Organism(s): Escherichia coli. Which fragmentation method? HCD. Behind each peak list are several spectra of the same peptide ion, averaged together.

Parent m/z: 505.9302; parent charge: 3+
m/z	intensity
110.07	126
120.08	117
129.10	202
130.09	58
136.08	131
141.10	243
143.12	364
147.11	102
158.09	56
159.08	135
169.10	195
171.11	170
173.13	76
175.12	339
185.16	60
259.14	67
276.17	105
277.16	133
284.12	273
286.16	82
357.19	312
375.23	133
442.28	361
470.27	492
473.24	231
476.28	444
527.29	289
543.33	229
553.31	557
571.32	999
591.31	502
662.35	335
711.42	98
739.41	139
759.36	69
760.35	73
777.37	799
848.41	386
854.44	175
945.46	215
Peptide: RAEITPAN[+0.9840]ADTVTR (99%)
Calculated mass: 1514.7689 Da; Share of listed intensity explained: 81%; Cleavages seen: 11 of 13; Protein match: 2,3,4,5-tetrahydropyridine-2,6-dicarboxylate N-succinyltransferase (dapD, P0A9D8); Residues: 15-28; Protein's organism: Escherichia coli; Stretches of unproven order: R1-E3
Interpreted peaks: 141.10 (int. PA-CO) | 158.09 (y1-NH3) | 169.10 (int. PA) | 175.12 (y1) | 259.14 (y2-NH3) | 276.17 (y2) | 277.16 (b5-H2O++) | 284.12 (int. PAN[+0.9840]) | 286.16 (b5++) | 357.19 (b3) | 375.23 (y3) | 442.28 (a4) | 470.27 (b4) | 473.24 (y9++) | 476.28 (y4) | 543.33 (a5) | 553.31 (b5-H2O) | 571.32 (b5) | 591.31 (y5) | 662.35 (y6) | 711.42 (a7) | 739.41 (b7) | 759.36 (y7-H2O) | 760.35 (y7-NH3) | 777.37 (y7) | 848.41 (y8) | 854.44 (b8) | 945.46 (y9)